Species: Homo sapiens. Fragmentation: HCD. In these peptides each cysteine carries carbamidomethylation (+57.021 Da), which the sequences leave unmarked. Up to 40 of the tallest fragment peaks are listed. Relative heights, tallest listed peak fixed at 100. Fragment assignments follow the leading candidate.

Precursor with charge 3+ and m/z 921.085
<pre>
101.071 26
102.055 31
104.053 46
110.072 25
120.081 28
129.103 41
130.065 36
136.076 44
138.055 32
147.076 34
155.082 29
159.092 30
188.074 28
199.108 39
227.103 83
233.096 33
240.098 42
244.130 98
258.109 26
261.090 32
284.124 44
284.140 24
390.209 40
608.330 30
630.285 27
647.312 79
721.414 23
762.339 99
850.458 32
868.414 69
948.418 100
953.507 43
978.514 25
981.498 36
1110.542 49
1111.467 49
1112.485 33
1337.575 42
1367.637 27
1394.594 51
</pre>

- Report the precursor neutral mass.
  2760.233 Da, from (m/z − 1.00728) × 3.

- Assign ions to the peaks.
  390.21	y(3) +TRN
647.31	y(5) +QE
762.34	y(6) +D
948.42	y(7) +W
1337.58	y(10) +PEY
1394.59	y(11) +G
261.09	b(2) +ME
868.41	b(7)
981.50	b(8) +I
1110.54	b(9) +E
1367.64	b(11) +QE
630.29	y(5)-17
284.14	b(5)-18(2+)
233.10	a(2)
953.51	a(8)
155.08	internal GP
199.11	internal EP-28
227.10	internal EP
240.10	internal EQ-18
258.11	internal EQ
284.12	internal EGP
608.33	internal PRAPW
721.41	internal PRAPWI
101.07	imm Q
102.06	imm E
104.05	imm M
136.08	imm Y
159.09	imm W

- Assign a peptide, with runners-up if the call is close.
  MEPRAPWIEQEGPEYWDQETRN
Reliability: confident

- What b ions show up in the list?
  b2, b7, b8, b9 and b11.

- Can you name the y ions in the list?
  y3, y5, y6, y7, y10 and y11.

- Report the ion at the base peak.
  The ion at m/z 948.418 is y(7), corresponding to the last 7 residues (WDQETRN), charge 1+.

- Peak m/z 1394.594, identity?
  m/z 1394.594 is due to y(11), that is, the last 11 residues (GPEYWDQETRN), charge 1+.